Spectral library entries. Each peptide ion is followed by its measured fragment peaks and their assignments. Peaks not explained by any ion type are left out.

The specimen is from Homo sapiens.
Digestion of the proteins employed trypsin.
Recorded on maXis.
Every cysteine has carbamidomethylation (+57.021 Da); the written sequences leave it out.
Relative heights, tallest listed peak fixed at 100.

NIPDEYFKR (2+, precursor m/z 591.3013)
450.280 5 y3
534.276 3 y8^2
742.382 3 y5
954.465 100 y7
1067.541 2 y8
1181.595 26 parent
Certainty: 95%